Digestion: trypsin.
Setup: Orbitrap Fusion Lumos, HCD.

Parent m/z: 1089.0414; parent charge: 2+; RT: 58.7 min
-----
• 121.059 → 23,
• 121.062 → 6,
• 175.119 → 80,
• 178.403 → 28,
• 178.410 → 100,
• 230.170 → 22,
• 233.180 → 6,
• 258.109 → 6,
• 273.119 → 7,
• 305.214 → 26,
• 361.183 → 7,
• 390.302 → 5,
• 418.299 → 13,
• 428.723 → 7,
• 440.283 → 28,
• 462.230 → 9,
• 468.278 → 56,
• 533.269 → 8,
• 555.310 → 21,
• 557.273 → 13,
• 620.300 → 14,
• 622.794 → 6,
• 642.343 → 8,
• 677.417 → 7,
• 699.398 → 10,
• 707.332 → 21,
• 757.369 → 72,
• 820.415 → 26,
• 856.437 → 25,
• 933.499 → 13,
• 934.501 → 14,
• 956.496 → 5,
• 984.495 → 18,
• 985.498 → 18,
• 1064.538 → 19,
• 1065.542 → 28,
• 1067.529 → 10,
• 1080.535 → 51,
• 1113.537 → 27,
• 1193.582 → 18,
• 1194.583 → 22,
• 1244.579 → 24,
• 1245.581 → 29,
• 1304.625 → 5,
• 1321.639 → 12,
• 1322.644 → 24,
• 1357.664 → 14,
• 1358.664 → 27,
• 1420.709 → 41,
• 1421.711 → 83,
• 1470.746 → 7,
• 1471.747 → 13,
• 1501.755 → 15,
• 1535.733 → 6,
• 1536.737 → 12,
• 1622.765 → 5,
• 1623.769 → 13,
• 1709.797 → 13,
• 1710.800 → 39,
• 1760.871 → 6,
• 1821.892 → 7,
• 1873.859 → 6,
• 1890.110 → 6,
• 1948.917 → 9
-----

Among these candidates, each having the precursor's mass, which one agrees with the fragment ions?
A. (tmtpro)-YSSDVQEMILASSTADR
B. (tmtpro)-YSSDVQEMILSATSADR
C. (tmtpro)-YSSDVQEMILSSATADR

Choice C, (tmtpro)-YSSDVQEMILSSATADR. The b and y ion matches total 23 for A, 23 for B and 25 for C.

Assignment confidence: confident
Assignments: 175.12: y1, 757.37: b4, 468.28: b1, 1080.54: prec-NH3++, 1420.71: y13, 1245.58: b8 isotope, 440.28: a1, 1113.54: b7, 305.21: intact tag, 820.42: y8, 856.44: b5, 1244.58: b8, 1194.58: y11 isotope, 707.33: y7, 555.31: b2, 1064.54: y10, 1193.58: y11, 984.50: b6, 985.50: b6 isotope, 1357.66: b9, 620.30: y6, 934.50: y9 isotope, 933.50: y9, 1709.80: y16, 1321.64: y12, 462.23: y4, 642.34: b3, 533.27: y5, 1470.75: b10, 361.18: y3, 273.12: y2-NH3, 1535.73: y14, 258.11: int. QE, 956.50: a6, 1304.63: y12-NH3, 1622.77: y15